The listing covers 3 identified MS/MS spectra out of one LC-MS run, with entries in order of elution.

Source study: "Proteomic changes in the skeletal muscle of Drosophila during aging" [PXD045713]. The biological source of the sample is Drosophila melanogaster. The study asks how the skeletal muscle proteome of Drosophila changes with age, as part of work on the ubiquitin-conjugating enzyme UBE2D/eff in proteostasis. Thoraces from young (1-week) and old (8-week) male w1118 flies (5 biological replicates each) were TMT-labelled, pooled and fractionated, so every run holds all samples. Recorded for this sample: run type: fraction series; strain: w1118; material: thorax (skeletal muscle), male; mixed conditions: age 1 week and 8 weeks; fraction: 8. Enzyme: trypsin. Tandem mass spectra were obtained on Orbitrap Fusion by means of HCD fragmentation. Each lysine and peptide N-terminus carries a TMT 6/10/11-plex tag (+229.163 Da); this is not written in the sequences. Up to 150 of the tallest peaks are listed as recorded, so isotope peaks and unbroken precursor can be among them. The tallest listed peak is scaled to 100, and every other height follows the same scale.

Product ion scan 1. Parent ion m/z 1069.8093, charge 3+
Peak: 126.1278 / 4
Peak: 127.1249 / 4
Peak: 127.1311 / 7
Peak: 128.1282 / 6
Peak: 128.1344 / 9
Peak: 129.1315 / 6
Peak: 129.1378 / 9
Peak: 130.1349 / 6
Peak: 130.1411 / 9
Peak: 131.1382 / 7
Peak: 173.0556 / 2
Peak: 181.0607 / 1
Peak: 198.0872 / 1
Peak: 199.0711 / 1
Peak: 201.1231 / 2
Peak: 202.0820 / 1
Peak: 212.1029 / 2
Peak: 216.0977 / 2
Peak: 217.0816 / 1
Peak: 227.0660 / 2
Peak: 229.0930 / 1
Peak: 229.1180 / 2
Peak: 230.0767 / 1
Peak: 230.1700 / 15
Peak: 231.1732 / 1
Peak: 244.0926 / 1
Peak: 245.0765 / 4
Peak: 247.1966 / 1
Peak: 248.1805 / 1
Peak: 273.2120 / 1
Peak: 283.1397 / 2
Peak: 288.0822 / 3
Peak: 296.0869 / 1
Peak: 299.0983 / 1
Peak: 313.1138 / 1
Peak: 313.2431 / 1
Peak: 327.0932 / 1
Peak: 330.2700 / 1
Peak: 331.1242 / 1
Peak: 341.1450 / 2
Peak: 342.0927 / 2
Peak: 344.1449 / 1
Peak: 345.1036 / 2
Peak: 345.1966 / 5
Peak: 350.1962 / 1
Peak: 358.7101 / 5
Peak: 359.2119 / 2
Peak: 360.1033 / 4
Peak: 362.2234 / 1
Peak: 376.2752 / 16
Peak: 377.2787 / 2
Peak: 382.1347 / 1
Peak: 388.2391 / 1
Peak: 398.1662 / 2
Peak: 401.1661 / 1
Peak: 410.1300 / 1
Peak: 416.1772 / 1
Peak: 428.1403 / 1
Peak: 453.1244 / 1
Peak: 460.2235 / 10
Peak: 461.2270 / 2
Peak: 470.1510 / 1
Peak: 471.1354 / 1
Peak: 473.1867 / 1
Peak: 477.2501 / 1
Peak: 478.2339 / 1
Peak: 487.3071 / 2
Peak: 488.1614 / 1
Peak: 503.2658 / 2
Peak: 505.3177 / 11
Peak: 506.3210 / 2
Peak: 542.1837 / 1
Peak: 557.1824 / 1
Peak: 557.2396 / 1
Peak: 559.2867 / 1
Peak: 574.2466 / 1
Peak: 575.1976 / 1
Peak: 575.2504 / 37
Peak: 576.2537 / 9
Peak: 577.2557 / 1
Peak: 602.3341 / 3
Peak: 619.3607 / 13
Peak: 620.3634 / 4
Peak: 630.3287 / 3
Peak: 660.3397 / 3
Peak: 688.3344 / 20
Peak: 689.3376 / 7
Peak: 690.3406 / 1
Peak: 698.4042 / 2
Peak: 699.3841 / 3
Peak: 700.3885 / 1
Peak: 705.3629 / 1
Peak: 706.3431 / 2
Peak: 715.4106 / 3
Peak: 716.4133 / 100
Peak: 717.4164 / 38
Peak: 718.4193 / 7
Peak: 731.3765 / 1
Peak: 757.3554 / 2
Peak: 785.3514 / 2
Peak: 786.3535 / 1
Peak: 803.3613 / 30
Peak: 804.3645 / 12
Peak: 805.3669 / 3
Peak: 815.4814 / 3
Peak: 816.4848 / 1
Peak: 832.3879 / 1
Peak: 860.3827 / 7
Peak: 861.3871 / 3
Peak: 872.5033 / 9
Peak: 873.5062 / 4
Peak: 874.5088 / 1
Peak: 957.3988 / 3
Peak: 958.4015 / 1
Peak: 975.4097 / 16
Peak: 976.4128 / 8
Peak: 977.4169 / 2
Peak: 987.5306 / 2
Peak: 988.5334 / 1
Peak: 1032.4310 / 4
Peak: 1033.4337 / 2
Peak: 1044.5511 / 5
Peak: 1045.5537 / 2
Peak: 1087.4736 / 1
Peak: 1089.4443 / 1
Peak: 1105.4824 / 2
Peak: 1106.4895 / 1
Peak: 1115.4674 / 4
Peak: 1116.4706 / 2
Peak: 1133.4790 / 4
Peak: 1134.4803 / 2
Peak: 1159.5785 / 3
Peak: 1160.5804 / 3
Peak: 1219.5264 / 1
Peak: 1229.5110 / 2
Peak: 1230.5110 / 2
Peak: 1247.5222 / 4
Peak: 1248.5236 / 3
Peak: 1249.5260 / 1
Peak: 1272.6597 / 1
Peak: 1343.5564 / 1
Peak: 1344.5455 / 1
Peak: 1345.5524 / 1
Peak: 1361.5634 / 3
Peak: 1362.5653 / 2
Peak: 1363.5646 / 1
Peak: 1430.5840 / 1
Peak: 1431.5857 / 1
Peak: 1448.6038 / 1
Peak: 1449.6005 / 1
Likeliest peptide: DDDLDGDGTNNSQDEDLDGDGVPNEK
Conf.: almost certain, 99%
Ion assignments:
126.1278: reporter
127.1249: reporter
127.1311: reporter
128.1282: reporter
128.1344: reporter
129.1315: reporter
129.1378: reporter
130.1349: reporter
130.1411: reporter
131.1382: reporter
173.0556: int(DG)
198.0872: int(TN-H2O)
201.1231: int(DL-CO)
202.0820: int(NS)
212.1029: int(PN)
216.0977: int(TN)
217.0816: int(DE-CO)
227.0660: int(DE-H2O)
229.0930: int(NN)
229.1180: int(DL)
230.0767: int(GDG)
230.1700: tag ion
231.1732: tag ion iso1
244.0926: int(QD)
245.0765: int(DE)
288.0822: int(DGD)
313.1138: int(SQD-H2O)
331.1242: int(SQD)
341.1450: int(PNE)
342.0927: int(DED-H2O)
344.1449: int(DDL)
345.1036: int(DGDG)
345.1966: b1
350.1962: y4-NH3(2+)
358.7101: y4(2+)
359.2119: y4(2+) iso1
360.1033: int(DED)
376.2752: y1
377.2787: y1 iso1
401.1661: int(DLDG)
460.2235: b2
461.2270: b2 iso1
473.1867: int(DEDL)
487.3071: y2-H2O
488.1614: int(QDED)
505.3177: y2
506.3210: y2 iso1
557.2396: b3-H2O
575.2504: b3
576.2537: b3 iso1
577.2557: b3 iso2
602.3341: y3-NH3
619.3607: y3
620.3634: y3 iso1
660.3397: a4
688.3344: b4
689.3376: b4 iso1
690.3406: b4 iso2
698.4042: y4-H2O
699.3841: y4-NH3
700.3885: y4-NH3 iso1
716.4133: y4
717.4164: y4 iso1
718.4193: y4 iso2
785.3514: b5-H2O
786.3535: b5-H2O iso1
803.3613: b5
804.3645: b5 iso1
805.3669: b5 iso2
815.4814: y5
816.4848: y5 iso1
832.3879: a6
860.3827: b6
861.3871: b6 iso1
872.5033: y6
873.5062: y6 iso1
874.5088: y6 iso2
957.3988: b7-H2O
958.4015: b7-H2O iso1
975.4097: b7
976.4128: b7 iso1
977.4169: b7 iso2
987.5306: y7
988.5334: y7 iso1
1032.4310: b8
1033.4337: b8 iso1
1044.5511: y8
1045.5537: y8 iso1
1105.4824: a9
1106.4895: a9 iso1
1115.4674: b9-H2O
1116.4706: b9-H2O iso1
1133.4790: b9
1134.4803: b9 iso1
1159.5785: y9
1160.5804: y9 iso1
1219.5264: a10
1229.5110: b10-H2O
1230.5110: b10-H2O iso1
1247.5222: b10
1248.5236: b10 iso1
1249.5260: b10 iso2
1272.6597: y10
1343.5564: b11-H2O
1344.5455: b11-NH3
1345.5524: b11-NH3 iso1
1361.5634: b11
1362.5653: b11 iso1
1363.5646: b11 iso2
1430.5840: b12-H2O
1431.5857: b12-H2O iso1
1448.6038: b12
1449.6005: b12 iso1

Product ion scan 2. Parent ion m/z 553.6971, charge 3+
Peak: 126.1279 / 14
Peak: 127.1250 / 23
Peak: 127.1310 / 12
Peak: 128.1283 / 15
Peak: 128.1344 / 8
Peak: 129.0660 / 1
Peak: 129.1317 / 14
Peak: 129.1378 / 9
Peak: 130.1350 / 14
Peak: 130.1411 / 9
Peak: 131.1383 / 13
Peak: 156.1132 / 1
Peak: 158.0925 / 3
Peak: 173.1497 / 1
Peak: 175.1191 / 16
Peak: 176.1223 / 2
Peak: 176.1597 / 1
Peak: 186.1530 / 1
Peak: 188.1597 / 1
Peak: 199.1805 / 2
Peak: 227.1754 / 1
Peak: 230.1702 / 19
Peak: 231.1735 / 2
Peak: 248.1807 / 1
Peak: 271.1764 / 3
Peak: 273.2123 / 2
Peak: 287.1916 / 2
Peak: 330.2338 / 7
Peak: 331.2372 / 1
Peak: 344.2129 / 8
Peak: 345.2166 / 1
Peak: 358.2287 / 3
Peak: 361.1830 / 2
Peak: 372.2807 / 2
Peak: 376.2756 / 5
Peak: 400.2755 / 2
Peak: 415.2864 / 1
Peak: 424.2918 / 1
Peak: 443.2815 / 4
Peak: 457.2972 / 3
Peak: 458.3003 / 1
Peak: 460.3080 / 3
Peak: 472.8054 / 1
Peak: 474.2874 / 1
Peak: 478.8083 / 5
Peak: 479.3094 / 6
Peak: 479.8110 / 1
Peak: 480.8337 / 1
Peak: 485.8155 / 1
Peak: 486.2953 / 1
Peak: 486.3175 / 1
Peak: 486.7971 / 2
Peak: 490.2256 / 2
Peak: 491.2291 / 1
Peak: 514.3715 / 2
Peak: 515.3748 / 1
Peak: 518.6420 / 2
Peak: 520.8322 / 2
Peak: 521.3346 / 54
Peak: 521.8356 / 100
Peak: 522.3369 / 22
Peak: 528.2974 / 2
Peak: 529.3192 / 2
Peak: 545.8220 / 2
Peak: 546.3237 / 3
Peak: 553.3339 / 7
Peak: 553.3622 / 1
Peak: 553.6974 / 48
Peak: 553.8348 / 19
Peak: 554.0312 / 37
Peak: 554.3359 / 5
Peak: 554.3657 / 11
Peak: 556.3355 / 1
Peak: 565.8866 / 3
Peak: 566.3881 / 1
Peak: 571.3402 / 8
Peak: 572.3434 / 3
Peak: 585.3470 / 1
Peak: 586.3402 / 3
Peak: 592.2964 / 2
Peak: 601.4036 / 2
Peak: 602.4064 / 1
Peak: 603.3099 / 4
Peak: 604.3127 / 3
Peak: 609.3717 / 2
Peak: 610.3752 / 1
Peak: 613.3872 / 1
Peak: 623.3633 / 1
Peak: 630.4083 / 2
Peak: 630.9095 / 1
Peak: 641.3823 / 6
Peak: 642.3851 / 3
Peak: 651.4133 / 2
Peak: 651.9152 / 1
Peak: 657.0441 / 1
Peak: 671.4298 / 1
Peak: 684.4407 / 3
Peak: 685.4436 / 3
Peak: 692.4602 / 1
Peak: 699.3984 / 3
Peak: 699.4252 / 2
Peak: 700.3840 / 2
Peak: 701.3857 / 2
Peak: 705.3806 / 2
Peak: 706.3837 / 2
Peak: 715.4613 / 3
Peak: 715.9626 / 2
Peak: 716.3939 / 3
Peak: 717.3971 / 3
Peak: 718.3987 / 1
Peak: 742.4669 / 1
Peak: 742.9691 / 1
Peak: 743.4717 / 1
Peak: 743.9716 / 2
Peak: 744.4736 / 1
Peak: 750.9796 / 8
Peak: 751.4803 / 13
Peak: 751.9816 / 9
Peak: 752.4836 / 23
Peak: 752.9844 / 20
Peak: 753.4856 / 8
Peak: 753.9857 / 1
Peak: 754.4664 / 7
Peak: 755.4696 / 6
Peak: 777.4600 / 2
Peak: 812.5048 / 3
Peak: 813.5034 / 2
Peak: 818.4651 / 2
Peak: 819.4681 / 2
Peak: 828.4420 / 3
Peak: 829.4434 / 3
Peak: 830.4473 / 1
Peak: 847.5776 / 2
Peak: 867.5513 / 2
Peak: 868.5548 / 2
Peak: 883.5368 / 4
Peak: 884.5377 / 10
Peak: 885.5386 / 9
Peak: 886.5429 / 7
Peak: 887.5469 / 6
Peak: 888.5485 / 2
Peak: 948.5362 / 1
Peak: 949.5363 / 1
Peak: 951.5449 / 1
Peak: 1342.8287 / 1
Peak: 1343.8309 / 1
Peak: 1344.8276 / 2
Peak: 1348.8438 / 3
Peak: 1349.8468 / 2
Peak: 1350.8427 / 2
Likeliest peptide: GIEGLINKK
Conf.: highly likely, 90%
Taxon: Drosophila melanogaster
Ion assignments:
126.1279: reporter
127.1250: reporter
127.1310: reporter
128.1283: reporter
128.1344: reporter
129.1317: reporter
129.1378: reporter
130.1350: reporter
130.1411: reporter
131.1383: reporter
230.1702: tag ion
231.1735: tag ion iso1
287.1916: b1
372.2807: a2
376.2756: y1
400.2755: b2
424.2918: y3(2+)
458.3003: y8(3+)
480.8337: y4(2+)
529.3192: b3
553.6974: precursor(3+)
554.0312: precursor(3+) iso1
554.3657: precursor(3+) iso2
565.8866: y6(2+)
566.3881: y6(2+) iso1
586.3402: b4
630.4083: y7(2+)
630.9095: y7(2+) iso1
671.4298: a5
699.4252: b5
812.5048: b6
813.5034: b6 iso1
847.5776: y3
Likely co-fragmented peptide: QM(ox)SLLLR, charge 2, m/z 553.33; its peaks: y1 175.1191, y4 514.3715, b3 592.2964, y5 601.4036, b4 705.3806, b5 818.4651

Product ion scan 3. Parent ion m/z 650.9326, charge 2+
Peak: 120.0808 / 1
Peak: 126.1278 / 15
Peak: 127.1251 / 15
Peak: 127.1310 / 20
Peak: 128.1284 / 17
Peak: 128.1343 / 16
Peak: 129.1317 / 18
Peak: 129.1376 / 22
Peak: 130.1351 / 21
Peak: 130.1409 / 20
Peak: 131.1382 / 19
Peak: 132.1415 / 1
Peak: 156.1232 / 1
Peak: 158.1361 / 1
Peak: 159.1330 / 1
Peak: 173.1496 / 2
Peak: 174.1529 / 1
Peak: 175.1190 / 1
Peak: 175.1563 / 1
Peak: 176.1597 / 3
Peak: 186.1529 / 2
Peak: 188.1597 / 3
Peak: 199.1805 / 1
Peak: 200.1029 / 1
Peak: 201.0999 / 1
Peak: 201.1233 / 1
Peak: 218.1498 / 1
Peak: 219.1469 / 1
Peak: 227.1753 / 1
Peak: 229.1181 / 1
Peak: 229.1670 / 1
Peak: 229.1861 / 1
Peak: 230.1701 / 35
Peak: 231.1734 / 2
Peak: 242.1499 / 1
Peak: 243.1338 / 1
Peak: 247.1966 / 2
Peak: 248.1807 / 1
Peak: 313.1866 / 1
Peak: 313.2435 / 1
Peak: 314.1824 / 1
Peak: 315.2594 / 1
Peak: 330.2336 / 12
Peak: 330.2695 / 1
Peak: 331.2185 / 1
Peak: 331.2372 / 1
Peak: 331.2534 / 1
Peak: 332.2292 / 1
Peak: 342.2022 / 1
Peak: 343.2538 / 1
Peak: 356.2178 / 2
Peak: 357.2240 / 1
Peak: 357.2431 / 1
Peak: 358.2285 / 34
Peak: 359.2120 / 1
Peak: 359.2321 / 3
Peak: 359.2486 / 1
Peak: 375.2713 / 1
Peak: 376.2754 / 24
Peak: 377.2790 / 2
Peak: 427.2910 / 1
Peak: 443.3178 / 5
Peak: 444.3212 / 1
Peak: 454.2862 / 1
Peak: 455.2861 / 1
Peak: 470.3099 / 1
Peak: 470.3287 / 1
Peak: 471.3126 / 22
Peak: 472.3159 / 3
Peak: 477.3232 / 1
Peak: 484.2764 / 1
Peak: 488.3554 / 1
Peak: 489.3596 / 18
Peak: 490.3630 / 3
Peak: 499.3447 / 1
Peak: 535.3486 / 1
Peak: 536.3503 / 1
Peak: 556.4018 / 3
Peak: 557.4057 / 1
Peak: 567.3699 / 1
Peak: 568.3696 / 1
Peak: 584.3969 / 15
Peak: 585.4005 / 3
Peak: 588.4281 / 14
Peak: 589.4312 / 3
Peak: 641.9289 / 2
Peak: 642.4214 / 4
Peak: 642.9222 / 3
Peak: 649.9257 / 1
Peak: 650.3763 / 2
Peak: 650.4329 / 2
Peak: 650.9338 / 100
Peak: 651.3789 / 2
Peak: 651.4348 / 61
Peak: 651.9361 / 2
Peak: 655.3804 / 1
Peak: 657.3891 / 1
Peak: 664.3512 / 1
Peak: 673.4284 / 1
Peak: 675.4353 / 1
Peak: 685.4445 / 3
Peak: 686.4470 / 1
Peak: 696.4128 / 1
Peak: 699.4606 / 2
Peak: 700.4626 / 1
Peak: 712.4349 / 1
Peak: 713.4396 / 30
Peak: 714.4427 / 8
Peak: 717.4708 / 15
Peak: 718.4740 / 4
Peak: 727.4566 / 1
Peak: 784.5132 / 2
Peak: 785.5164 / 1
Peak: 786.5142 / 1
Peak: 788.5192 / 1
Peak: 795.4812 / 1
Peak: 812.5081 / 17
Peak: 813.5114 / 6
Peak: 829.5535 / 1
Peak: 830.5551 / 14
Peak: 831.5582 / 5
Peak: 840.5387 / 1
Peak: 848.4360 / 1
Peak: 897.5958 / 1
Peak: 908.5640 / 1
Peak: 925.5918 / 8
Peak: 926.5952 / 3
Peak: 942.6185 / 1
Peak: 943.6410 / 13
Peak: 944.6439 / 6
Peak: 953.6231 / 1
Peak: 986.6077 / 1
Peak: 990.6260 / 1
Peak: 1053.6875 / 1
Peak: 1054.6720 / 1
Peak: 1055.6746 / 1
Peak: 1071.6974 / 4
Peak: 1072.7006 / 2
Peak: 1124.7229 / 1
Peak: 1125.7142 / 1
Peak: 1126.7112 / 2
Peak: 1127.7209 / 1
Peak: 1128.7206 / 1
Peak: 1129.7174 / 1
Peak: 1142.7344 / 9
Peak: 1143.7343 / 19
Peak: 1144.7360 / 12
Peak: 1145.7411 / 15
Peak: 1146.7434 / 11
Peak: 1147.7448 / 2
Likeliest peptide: QLLEVLK
Conf.: almost certain, 99%
Taxon: Drosophila melanogaster
Ion assignments:
126.1278: reporter
127.1251: reporter
127.1310: reporter
128.1284: reporter
128.1343: reporter
129.1317: reporter
129.1376: reporter
130.1351: reporter
130.1409: reporter
131.1382: reporter
132.1415: reporter iso1
199.1805: int(LL-CO)
201.1233: int(EV-CO)
227.1753: int(LL)
229.1181: int(EV)
230.1701: tag ion
231.1734: tag ion iso1
243.1338: int(LE)
330.2336: a1
331.2372: a1 iso1
342.2022: int(LEV)
356.2178: int(LLE)
357.2240: int(LLE) iso1
358.2285: b1
359.2321: b1 iso1
359.2486: y1-NH3
376.2754: y1
377.2790: y1 iso1
443.3178: a2
444.3212: a2 iso1
454.2862: b2-NH3
455.2861: int(LLEV)
471.3126: b2
472.3159: b2 iso1
489.3596: y2
490.3630: y2 iso1
556.4018: a3
557.4057: a3 iso1
567.3699: b3-NH3
584.3969: b3
585.4005: b3 iso1
588.4281: y3
589.4312: y3 iso1
641.9289: precursor-H2O(2+)
642.4214: precursor-NH3(2+)
642.9222: precursor-NH3(2+) iso1
650.9338: precursor(2+)
651.4348: precursor(2+) iso1
651.9361: precursor(2+) iso2
685.4445: a4
686.4470: a4 iso1
696.4128: b4-NH3
699.4606: y4-H2O
700.4626: y4-H2O iso1
713.4396: b4
714.4427: b4 iso1
717.4708: y4
718.4740: y4 iso1
784.5132: a5
785.5164: a5 iso1
786.5142: a5 iso2
795.4812: b5-NH3
812.5081: b5
813.5114: b5 iso1
830.5551: y5
831.5582: y5 iso1
897.5958: a6
908.5640: b6-NH3
925.5918: b6
926.5952: b6 iso1
943.6410: y6
944.6439: y6 iso1